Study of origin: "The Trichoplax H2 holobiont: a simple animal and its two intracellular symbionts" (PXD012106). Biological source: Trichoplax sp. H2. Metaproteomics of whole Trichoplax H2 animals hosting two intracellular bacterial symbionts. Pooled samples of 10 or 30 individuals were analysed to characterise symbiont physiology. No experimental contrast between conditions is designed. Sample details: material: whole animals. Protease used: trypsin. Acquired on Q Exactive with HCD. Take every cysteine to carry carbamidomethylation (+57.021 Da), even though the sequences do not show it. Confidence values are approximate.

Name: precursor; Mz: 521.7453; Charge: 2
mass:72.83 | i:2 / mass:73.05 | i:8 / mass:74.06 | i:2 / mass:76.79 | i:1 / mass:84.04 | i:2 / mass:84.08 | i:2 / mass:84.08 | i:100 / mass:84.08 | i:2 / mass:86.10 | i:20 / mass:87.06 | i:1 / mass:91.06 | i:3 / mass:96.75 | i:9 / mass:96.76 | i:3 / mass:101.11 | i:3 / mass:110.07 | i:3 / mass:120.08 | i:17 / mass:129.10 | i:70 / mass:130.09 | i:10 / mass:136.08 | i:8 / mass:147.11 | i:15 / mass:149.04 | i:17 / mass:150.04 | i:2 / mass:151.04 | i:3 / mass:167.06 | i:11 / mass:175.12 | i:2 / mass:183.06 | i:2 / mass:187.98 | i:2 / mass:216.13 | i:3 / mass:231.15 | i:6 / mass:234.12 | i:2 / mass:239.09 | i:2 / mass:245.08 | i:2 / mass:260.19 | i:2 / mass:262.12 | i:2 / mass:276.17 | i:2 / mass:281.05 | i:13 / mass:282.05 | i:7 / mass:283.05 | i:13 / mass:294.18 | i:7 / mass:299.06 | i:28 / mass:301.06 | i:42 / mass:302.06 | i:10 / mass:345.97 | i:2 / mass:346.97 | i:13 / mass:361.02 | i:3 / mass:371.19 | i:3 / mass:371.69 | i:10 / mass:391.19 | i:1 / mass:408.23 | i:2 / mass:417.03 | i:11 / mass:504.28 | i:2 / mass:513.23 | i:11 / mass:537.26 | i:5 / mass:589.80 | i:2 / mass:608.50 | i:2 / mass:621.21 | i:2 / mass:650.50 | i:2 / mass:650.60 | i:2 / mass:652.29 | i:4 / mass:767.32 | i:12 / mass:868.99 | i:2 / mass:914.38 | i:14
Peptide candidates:
1. KFDDENFK [near certain]
Modifications: none; Error: -0.6 ppm; Bond coverage: 7 of 7; Source protein: Peptidyl-prolyl cis-trans isomerase (TRIADDRAFT_37364, B3RS46)
Peak annotations:
ion	m/z
immonium K-NH3	84.08
y1-H2O	129.10
immonium F	120.08
y1	147.11
y7	914.38
y6	767.32
parent-NH3 2+	513.23
y1-NH3	130.09
y2	294.18
y4	537.26
y5	652.29
a1	101.11
y3	408.23
immonium E-H2O	84.04
b2	276.17
b3	391.19
immonium N	87.06